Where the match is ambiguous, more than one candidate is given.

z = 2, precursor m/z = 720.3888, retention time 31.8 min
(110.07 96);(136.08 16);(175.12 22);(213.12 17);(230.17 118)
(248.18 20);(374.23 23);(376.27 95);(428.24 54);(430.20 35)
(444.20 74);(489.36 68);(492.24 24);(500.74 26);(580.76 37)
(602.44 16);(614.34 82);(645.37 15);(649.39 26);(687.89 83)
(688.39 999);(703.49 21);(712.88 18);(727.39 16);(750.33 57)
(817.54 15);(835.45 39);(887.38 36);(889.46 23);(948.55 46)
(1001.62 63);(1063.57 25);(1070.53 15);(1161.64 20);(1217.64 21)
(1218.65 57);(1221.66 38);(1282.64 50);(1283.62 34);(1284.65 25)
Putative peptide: (tmt)-M(ox)DLGEC(cam)LK(tmt) - fairly high
PTMs: a TMT 6/10/11-plex tag on the N-terminus, oxidation on M1, carbamidomethylation on C6 and a TMT 6/10/11-plex tag on K8
Theoretical neutral mass: 1438.7566 Da
Mass error: +4.5 ppm
Bonds covered: 6 of 7
From protein: RNA-binding protein Luc7-like (Luc7l2, B2RYP6)
Residues: 54-61
Observed mass: 1438.763 Da
Ion assignments:
(110.07 96) = unknown;(136.08 16) = unknown;(175.12 22) = unknown;(213.12 17) = unknown;(230.17 118) = cleaved tag
(248.18 20) = unknown;(374.23 23) = unknown;(376.27 95) = y1;(428.24 54) = b2-64;(430.20 35) = unknown
(444.20 74) = unknown;(489.36 68) = y2;(492.24 24) = b2;(500.74 26) = unknown;(580.76 37) = unknown
(602.44 16) = unknown;(614.34 82) = unknown;(645.37 15) = unknown;(649.39 26) = y3;(687.89 83) = unknown
(688.39 999) = precursor-64(2+);(703.49 21) = unknown;(712.88 18) = unknown;(727.39 16) = b5-64;(750.33 57) = unknown
(817.54 15) = unknown;(835.45 39) = y5;(887.38 36) = unknown;(889.46 23) = unknown;(948.55 46) = y6
(1001.62 63) = unknown;(1063.57 25) = y7;(1070.53 15) = unknown;(1161.64 20) = unknown;(1217.64 21) = unknown
(1218.65 57) = unknown;(1221.66 38) = unknown;(1282.64 50) = unknown;(1283.62 34) = unknown;(1284.65 25) = unknown

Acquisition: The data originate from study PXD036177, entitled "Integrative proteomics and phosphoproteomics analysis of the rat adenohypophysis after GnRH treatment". The sample originates from Rattus norvegicus. The sample: material: adenohypophysis; multiplexed conditions: negative control and GnRH (gonadorelin) treated. Digestion: trypsin. The spectra come from Q Exactive HF, and fragmentation was by HCD.